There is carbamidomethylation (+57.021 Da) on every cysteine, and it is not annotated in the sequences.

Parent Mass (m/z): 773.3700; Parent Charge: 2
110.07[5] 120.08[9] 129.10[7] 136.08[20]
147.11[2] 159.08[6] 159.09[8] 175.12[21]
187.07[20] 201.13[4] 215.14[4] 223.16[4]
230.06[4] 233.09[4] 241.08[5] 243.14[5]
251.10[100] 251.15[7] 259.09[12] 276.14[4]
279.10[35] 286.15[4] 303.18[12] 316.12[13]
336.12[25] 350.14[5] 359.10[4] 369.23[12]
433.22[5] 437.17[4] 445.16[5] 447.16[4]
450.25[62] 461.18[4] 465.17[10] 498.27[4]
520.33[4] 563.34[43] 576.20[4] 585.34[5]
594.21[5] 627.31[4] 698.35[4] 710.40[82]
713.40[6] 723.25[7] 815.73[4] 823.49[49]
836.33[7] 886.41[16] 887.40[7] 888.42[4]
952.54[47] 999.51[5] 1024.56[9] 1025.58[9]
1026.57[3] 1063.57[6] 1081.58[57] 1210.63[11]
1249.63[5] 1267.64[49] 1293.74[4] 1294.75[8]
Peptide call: DYGEEELFIFQR
Match confidence: confident, 99%
Mods: none
Formula: C71H100N16O23
Calculated mass: 1544.7147 Da
Precursor error: +6.9 ppm
Protein: Dynein axonemal assembly factor 8 (DNAAF8, Q8IYS4)
Protein's organism: Homo sapiens
Neutral mass: 1544.725 Da
Order not shown by the fragments: D1-Y2
Annotated peaks: 120.08 = imm F, 136.08 = imm Y, 159.08 = int GE-CO, 175.12 = y1, 187.07 = int GE, 215.14 = int EL-CO, 241.08 = int EE-H2O, 243.14 = int EL, 251.10 = a2, 259.09 = int EE, 276.14 = int FQ, 279.10 = b2, 286.15 = y2-NH3, 303.18 = y2, 316.12 = int GEE, 336.12 = b3, 350.14 = int YGE, 433.22 = y3-NH3, 437.17 = a4, 445.16 = int GEEE, 447.16 = b4-H2O, 450.25 = y3, 465.17 = b4, 563.34 = y4, 576.20 = b5-H2O, 594.21 = b5, 710.40 = y5, 723.25 = b6, 823.49 = y6, 836.33 = b7, 952.54 = y7, 1063.57 = y8-H2O, 1081.58 = y8, 1210.63 = y9, 1249.63 = y10-H2O, 1267.64 = y10

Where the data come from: The sample under study is from Homo sapiens. The peptide ions were fragmented by HCD.